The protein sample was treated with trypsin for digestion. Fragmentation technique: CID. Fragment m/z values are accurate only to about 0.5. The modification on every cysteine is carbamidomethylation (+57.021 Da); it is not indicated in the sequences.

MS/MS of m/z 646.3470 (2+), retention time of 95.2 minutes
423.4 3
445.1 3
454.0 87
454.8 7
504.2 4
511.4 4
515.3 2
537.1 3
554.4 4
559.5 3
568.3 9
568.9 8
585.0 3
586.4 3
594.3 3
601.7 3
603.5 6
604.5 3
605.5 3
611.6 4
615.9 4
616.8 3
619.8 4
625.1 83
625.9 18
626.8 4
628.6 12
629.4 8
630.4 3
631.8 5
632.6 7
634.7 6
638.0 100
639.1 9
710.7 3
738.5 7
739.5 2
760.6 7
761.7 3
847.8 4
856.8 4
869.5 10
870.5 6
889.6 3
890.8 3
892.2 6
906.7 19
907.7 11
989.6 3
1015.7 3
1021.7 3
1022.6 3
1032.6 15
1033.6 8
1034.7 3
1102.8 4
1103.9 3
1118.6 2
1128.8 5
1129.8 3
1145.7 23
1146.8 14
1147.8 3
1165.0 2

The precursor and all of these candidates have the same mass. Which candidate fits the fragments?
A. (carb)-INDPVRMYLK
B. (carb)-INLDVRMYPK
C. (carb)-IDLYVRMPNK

Candidate A.

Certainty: 90%
Peaks accounted for: y(3) at 423.4, y(7)^2 at 454.0, y(4) at 554.4, b(6) at 738.5, b(6) iso1 at 739.5, b(7) at 869.5, b(7) iso1 at 870.5, y(7)-NH3 at 889.6, y(7) at 906.7, y(7) iso1 at 907.7, y(8) at 1021.7, b(8) at 1032.6, b(8) iso1 at 1033.6, b(9) at 1145.7, b(9) iso1 at 1146.8